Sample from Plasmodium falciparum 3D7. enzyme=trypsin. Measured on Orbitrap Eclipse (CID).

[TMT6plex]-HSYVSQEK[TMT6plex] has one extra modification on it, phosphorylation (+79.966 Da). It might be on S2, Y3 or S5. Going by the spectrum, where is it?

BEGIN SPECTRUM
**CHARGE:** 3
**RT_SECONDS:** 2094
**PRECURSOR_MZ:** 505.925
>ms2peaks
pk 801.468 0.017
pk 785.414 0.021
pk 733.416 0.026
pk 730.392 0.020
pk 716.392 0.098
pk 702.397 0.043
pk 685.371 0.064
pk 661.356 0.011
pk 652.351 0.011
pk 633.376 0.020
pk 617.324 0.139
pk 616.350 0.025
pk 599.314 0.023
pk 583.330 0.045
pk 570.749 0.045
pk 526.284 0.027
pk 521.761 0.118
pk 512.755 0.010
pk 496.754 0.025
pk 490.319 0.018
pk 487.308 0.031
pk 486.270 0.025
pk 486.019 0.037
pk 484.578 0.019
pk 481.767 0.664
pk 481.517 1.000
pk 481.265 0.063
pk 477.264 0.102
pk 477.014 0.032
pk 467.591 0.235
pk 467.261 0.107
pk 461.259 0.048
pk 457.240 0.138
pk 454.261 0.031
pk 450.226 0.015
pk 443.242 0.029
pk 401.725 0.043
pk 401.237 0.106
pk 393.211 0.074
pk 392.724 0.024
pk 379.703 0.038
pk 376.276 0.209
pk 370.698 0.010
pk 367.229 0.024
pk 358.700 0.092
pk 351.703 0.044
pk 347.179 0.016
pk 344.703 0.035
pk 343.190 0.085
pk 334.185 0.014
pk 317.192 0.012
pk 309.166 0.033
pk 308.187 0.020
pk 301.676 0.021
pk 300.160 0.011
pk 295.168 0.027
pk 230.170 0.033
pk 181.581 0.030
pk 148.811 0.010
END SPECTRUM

The modified site is S5, giving [TMT6plex]-HSYVS[Phospho]QEK[TMT6plex]. b4++ at 358.700, b3+ at 617.324 and b4+ at 716.392 can be matched with the modification on S5, but not with it on Y3. Putting the modification on S5 matches b4++ at 358.700, b3+ at 617.324 and b4+ at 716.392; putting it on S2 does not.

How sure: high, 99%
Peak identities:
y1+	376.276
y3+	633.376
y3++	317.192
y5++	450.226
b1+	367.229
b2+	454.261
b3+	617.324
b3++	309.166
b4+	716.392
b4++	358.700
b7++	570.749
y2-H2O+	487.308
y3-NH3+	616.350
y3-H2O++	308.187
y4-H3PO4+	702.397
y4-H3PO4++	351.703
y5-H3PO4+	801.468
y5-H3PO4++	401.237
y7-H3PO4++	526.284
b3-H2O+	599.314
b3-H2O++	300.160
b5-H3PO4+	785.414
b5-H3PO4++	393.211
b6-H3PO4++	457.240
b7-H3PO4++	521.761
cleaved tag	230.170